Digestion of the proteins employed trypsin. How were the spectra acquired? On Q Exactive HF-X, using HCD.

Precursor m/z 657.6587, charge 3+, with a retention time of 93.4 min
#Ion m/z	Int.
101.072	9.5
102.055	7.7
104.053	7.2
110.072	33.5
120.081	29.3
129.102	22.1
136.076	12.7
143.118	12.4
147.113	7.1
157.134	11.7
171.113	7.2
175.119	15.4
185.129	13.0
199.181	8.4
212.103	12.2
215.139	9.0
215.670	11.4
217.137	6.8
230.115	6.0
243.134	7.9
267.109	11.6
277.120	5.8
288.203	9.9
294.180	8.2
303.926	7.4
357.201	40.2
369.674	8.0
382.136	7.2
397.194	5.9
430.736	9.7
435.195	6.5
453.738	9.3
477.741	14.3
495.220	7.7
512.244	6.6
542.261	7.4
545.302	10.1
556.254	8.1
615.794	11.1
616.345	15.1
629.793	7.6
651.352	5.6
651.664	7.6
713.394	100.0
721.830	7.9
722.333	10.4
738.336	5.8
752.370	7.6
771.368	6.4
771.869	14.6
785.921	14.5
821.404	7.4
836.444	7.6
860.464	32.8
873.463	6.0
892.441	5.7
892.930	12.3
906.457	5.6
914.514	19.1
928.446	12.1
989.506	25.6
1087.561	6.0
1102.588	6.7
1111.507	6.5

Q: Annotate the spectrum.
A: y6 (713.394), y6 2+ (357.201), imm H (110.072), y7 (860.464), imm F (120.081), y8 (989.506), y1 (175.119), y5 (616.345), b2 (267.109), y4 (545.302), y2 (288.203), y7 2+ (430.736), imm Q (101.072), int. LE-CO (215.139), b9 2+ (556.254), b6 2+ (369.674), int. LE (243.134), imm E (102.055), b4 (495.220), b10 2+ (629.793), b3 (382.136), imm M (104.053), y9 (1102.588), b9 (1111.507), b7 2+ (435.195), b6 (738.336), int. EF (277.120)

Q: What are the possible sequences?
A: HEDLKDMLEFPAQELR
Confidence: almost certain, 99%
Other candidates: -